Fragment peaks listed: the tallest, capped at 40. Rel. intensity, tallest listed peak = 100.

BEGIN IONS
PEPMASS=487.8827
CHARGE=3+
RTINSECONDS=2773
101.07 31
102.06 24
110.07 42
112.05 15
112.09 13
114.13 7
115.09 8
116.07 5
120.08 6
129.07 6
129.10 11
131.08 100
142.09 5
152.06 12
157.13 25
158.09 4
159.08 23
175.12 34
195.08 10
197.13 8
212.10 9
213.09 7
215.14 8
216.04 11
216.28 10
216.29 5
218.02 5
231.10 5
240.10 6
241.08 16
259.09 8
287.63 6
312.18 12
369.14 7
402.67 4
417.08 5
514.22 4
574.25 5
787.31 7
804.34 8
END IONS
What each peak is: y1 +R (175.12); y3 +Y[+79.9663]R (574.25); y3 2+ (287.63); y5 +TE (804.34); y5 2+ (402.67); b2 +SA (159.08); y1-NH3 (158.09); y5-NH3 (787.31); a2 (131.08); imm(Q) (101.07); imm(E) (102.06); imm(R-NH3) (112.09); imm(Y(ph)) (216.04)
Possible identities: {"SAQEEITEY[+79.9663]RR": "high"}
PTMs: phosphorylation on Y9; Molecular formula: C57H93N18O25P; Error: -2.3 ppm; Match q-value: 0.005; Measured neutral mass: 1460.626 Da; Order not shown by the fragments: S1-A2, Q3-I6, T7-E8, Y9-R10

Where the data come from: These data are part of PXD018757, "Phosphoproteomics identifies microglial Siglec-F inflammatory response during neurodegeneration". Organism: Mus musculus. Recorded for this sample: method: TMT labelled, phosphopeptide enrichment, LC-MS/MS; extract: phosphotyrosine enrichment. For digestion, trypsin was used. Peptides were fragmented with HCD.